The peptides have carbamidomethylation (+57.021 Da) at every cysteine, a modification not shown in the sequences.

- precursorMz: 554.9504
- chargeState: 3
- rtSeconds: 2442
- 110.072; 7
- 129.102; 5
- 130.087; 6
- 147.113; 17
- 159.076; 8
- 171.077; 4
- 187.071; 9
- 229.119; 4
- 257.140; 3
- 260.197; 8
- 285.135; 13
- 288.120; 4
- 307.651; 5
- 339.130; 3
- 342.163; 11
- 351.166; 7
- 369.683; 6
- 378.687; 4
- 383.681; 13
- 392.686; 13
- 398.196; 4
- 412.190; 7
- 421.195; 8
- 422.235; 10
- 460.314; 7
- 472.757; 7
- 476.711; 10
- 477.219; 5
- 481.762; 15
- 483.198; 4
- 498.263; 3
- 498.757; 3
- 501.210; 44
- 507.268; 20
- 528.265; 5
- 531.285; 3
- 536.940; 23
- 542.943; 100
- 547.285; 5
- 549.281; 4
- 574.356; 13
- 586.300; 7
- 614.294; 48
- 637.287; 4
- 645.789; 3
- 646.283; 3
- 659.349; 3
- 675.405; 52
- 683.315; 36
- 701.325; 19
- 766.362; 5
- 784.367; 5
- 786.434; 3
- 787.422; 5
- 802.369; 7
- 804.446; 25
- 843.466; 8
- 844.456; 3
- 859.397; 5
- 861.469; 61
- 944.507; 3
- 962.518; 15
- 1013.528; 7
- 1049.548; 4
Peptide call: HFSELSTGETNSLIK
Reliability: 99%
Modified residues: none
Formula: C72H115N19O26
Theoretical neutral mass: 1661.8261 Da
Explained intensity: 68%
Protein match: Toll-like receptor 2 (TLR2, O60603)
Organism: Homo sapiens
Order taken from the database: H1-F2, S3-E4
Peak labels: 147.113: y1; 260.197: y2; 460.314: y4; 574.356: y5; 675.405: y6; 804.446: y7; 861.469: y8; 962.518: y9; 481.762: y9(2+); 1049.548: y10; 285.135: b2; 501.210: b4; 614.294: b5; 307.651: b5(2+); 701.325: b6; 351.166: b6(2+); 802.369: b7; 859.397: b8; 645.789: b12(2+); 129.102: y1-18; 130.087: y1-17; 786.434: y7-18; 787.422: y7-17; 843.466: y8-18; 422.235: y8-18(2+); 944.507: y9-18; 472.757: y9-18(2+); 483.198: b4-18; 683.315: b6-18; 342.163: b6-18(2+); 784.367: b7-18; 392.686: b7-18(2+); 421.195: b8-18(2+); 257.140: a2; 586.300: a5; 159.076: TG internal; 187.071: GE internal; 288.120: TGE internal; 110.072: immonium H

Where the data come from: Sample species: Homo sapiens. How were the ions fragmented? By HCD.